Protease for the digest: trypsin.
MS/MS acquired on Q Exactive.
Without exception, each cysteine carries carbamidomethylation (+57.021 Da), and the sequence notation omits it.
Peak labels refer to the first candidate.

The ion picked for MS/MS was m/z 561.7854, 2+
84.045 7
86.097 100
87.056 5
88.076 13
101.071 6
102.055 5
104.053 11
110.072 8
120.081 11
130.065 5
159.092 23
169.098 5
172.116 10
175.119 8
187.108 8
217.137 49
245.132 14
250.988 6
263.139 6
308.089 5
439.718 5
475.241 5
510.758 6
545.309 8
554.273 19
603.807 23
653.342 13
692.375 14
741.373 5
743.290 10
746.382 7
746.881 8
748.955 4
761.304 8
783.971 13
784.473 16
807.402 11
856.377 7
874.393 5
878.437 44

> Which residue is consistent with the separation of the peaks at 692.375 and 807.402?
Measured gap 115.027 versus residue mass 115.027: a match to aspartate (D).

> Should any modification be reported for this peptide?
None.

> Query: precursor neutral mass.
1121.556 Da. Working: subtract the proton mass 1.00728 from the m/z, then multiply by 2.

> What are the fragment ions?
y(1) (175.119) | y(5) (545.309) | y(6) (692.375) | y(7) (807.402) | y(8) (878.437) | b(2) (245.132) | a(2) (217.137) | imm. E-H2O (84.045) | imm. L/I (86.097) | imm. E (102.055) | imm. M (104.053) | imm. F (120.081)

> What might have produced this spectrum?
MIADFGALER
Posterior probability: 99%
Also possible: none